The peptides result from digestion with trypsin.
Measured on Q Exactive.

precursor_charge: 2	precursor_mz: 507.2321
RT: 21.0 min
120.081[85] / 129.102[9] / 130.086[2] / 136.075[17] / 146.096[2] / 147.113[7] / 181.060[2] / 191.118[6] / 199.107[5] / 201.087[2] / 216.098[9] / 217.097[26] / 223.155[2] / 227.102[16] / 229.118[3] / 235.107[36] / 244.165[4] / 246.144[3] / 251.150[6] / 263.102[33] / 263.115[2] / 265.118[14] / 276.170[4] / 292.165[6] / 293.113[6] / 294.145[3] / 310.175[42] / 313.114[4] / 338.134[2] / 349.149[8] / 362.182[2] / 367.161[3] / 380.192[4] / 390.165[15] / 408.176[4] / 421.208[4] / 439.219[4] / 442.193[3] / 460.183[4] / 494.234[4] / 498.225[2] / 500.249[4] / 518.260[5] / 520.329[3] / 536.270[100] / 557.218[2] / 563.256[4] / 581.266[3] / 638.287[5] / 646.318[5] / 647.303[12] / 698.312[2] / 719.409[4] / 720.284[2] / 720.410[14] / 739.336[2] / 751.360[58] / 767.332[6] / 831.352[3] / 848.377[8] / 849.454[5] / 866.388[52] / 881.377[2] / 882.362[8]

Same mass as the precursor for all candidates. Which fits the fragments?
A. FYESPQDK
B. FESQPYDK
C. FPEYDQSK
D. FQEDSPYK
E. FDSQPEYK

FDSQPEYK, listed as E. Matches (b and y ions) = 2 for A, 2 for B, 2 for C, 3 for D and 7 for E.

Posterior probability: 0.99
Peak assignments: 120.081 (Imm-F), 129.102 (y1-H2O), 130.086 (y1-NH3), 136.075 (Imm-Y), 147.113 (y1), 199.107 (PE-CO internal), 216.098 (SQ internal), 227.102 (PE internal), 235.107 (a2), 263.102 (b2), 265.118 (EY-CO internal), 292.165 (y2-H2O), 293.113 (EY internal), 310.175 (y2), 390.165 (PEY internal), 421.208 (y3-H2O), 439.219 (y3), 442.193 (SQPE internal), 460.183 (b4-H2O), 498.225 (precursor-H2O^2+), 518.260 (y4-H2O), 536.270 (y4), 646.318 (y5-H2O), 647.303 (y5-NH3), 751.360 (y6), 848.377 (y7-H2O), 866.388 (y7)